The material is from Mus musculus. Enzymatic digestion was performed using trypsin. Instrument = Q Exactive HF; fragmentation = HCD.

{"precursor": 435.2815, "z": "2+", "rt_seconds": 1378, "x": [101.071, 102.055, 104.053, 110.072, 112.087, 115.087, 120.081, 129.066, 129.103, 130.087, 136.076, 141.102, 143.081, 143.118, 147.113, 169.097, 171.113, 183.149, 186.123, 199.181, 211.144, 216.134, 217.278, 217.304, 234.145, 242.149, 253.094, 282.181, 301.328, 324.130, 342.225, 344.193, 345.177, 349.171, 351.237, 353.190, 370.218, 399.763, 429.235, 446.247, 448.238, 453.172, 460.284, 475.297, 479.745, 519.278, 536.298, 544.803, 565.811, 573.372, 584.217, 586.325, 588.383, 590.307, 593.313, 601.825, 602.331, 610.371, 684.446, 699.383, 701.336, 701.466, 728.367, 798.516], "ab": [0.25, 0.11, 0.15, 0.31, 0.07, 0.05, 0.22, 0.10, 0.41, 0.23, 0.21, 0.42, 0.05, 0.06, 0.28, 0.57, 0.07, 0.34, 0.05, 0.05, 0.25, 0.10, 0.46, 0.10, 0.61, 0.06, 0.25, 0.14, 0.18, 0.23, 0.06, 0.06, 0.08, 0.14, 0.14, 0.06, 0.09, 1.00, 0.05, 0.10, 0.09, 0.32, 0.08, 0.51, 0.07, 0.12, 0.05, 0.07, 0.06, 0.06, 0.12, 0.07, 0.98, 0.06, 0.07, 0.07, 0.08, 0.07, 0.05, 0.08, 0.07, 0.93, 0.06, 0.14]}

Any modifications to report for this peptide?
No, none.

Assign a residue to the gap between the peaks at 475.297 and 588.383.
The difference is 113.086, which corresponds to leucine or isoleucine (L/I), residue mass 113.084.

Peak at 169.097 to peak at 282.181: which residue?
Gap of 113.084 observed, consistent with residue mass 113.084 for leucine or isoleucine (L/I).

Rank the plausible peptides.
APLLARTK
Reliability: 99%

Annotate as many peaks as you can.
Imm-R-17	112.087
y1-18	129.103
y1-17	130.087
a2	141.102
y1	147.113
b2	169.097
internal PL-28	183.149
internal PL	211.144
b3	282.181
y6^2	351.237
y7^2	399.763
y4	475.297
y5	588.383
y6-17	684.446
y6	701.466
y7	798.516
Looks chimeric with: DHAEMQAAVDSK [z=3] - y2 234.145, b2 253.094, b3 324.130, y3 349.171, y4 448.238, b4 453.172, y5 519.278, b5 584.217